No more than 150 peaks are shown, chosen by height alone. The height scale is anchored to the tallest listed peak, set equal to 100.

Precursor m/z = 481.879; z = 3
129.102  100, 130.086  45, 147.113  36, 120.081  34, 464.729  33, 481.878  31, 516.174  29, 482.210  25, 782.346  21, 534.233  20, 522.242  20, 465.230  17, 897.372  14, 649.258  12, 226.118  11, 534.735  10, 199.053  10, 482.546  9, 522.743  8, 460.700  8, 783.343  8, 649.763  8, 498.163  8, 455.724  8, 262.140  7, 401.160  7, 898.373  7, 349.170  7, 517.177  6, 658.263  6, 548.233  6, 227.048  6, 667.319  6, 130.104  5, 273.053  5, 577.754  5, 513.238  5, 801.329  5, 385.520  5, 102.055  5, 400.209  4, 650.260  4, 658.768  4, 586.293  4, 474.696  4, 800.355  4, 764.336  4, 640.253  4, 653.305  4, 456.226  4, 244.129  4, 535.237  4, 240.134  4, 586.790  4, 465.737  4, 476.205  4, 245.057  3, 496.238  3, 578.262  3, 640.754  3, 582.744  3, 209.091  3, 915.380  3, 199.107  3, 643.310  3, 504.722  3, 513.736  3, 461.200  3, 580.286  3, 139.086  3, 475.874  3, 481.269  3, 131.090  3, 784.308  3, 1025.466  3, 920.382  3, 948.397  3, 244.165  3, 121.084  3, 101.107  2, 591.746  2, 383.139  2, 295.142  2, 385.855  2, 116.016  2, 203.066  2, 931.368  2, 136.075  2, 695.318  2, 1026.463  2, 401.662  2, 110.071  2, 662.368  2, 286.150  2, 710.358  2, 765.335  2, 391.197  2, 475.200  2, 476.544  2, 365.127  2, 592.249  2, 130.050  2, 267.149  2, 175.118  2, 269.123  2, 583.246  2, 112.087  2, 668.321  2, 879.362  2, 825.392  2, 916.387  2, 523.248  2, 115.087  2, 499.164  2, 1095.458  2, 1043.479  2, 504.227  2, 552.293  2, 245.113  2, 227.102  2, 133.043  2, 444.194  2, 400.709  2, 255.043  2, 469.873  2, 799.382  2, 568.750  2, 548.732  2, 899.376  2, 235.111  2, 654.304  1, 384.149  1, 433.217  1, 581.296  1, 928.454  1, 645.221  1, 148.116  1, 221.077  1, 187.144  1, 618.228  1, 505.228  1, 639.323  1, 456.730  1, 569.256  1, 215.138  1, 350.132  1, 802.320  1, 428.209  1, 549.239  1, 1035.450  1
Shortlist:
- C[+39.9949]EKDERFFSDK (75%)
Measured neutral mass: 1442.615 Da
Assigned peaks: y1-H2O = 129.10, y1-NH3 = 130.09, y1 = 147.11, F immonium = 120.08, y7^2+ = 464.73, p^3+ = 481.88, b4 = 516.17, p^3+ isotope = 482.21, y8^2+ = 522.24, y7^2+ isotope = 465.23, b10^2+ = 649.26, p^3+ 2nd isotope = 482.55, y8^2+ isotope = 522.74, b10^2+ isotope = 649.76, b4-H2O = 498.16, y7-H2O^2+ = 455.72, y2 = 262.14, b6^2+ = 401.16, y3 = 349.17, b4 isotope = 517.18, b8^2+ = 548.23, y1-H2O isotope = 130.10, b2 = 273.05, y8-H2O^2+ = 513.24, b6 = 801.33, E immonium = 102.06, y6^2+ = 400.21, b10^2+ 2nd isotope = 650.26, y9^2+ = 586.29, b7^2+ = 474.70, b10-H2O^2+ = 640.25, y7-H2O^2+ isotope = 456.23, y2-H2O = 244.13, y9^2+ isotope = 586.79, y7^2+ 2nd isotope = 465.74, p-NH3^3+ = 476.21, a2 = 245.06, y4 = 496.24, b10-H2O^2+ isotope = 640.75, b9-H2O^2+ = 582.74, y5 = 643.31, y8-H2O^2+ isotope = 513.74, internal ERFF = 580.29, p-H2O^3+ = 475.87, y1-NH3 isotope = 131.09, y8-H2O = 1025.47, b7 = 948.40, F immonium isotope = 121.08, K immonium = 101.11, b9^2+ = 591.75, b3-H2O = 383.14, internal FF = 295.14, a1 = 116.02, internal SD = 203.07, b7-NH3 = 931.37, y8-H2O isotope = 1026.46, b6^2+ isotope = 401.66, internal ER = 286.15, y6-H2O^2+ = 391.20, b7^2+ isotope = 475.20, p-NH3^3+ isotope = 476.54, b9^2+ isotope = 592.25, internal FF-CO = 267.15, b9-H2O^2+ isotope = 583.25, R-NH3 immonium = 112.09, y8^2+ 2nd isotope = 523.25, b4-H2O isotope = 499.16, b8 = 1095.46, y8 = 1043.48, y2-NH3 = 245.11, y6^2+ isotope = 400.71, b2-H2O = 255.04, b8^2+ isotope = 548.73, internal ERF = 433.22, y7 = 928.45, b5 = 645.22, y1 isotope = 148.12, y7-H2O^2+ 2nd isotope = 456.73, internal FSD = 350.13

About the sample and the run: Enzyme used for proteolysis: trypsin. Acquired on Orbitrap Exploris 480.